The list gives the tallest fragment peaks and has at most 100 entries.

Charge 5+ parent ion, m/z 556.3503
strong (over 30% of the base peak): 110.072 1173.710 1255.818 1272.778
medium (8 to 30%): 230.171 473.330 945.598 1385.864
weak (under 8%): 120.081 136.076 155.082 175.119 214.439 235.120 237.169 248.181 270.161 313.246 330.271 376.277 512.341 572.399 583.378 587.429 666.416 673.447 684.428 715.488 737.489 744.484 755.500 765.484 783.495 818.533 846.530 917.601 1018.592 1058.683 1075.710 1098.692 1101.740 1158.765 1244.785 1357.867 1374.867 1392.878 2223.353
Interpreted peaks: y1 +K(tmt) (376.277), y2 +P (473.330), y2^2 (237.169), y3 +V (572.399), y4 +T (673.447), y5 +A (744.484), y6 +K(tmt) (1101.740), y7 +G (1158.765), y8 +P (1255.818), y9 +H (1392.878), b1 +(tmt)-K(tmt) (587.429), b2 +Q (715.488), b3 +M (846.530), b4 +V (945.598), b5 +I (1058.683), b6 +D (1173.710), b7 +V (1272.778), b8 +L (1385.864), y9-18 (1374.867), b8-18^2 (684.428), a3 (818.533), a4 (917.601), a7 (1244.785), a8 (1357.867), int(PG) (155.082), int(HP) (235.120), int(PGK(tmt)) (512.341), int(PGK(tmt)A) (583.378), int(PGK(tmt)ATV) (783.495), imm(H) (110.072), cleaved tag (230.171)
Sequences that fit:
1. (tmt)-K(tmt)QMVIDVLHPGK(tmt)ATVPK(tmt)	0.99
Molecular formula: C116[13C]16H225N27[15N]4O30S
Precursor mass error: -0.8 ppm
Cleavages seen: 16 of 16
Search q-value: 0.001
Protein match: Small ribosomal subunit protein eS24 (RPS24, P62847)
Protein's organism: Homo sapiens
Stretches of unproven order: none

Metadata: The biological source of the sample is Homo sapiens. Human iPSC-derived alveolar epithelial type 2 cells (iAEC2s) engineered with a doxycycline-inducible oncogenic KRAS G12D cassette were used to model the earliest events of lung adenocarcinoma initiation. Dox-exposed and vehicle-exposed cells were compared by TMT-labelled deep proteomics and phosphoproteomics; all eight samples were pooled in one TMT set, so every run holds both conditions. Sample conditions: strain: iPSC line with NKX2-1 GFP and SFTPC tdTomato reporters; material: iPSC-derived alveolar epithelial type 2 cells; genotype: doxycycline-inducible KRAS G12D in AAVS1; extract: whole proteome; tmt mix: doxycycline vs vehicle. Proteolysis: trypsin. Data were collected on Q Exactive HF-X. Processing: isotope clusters collapsed and converted to charge 1; other peaks left as measured.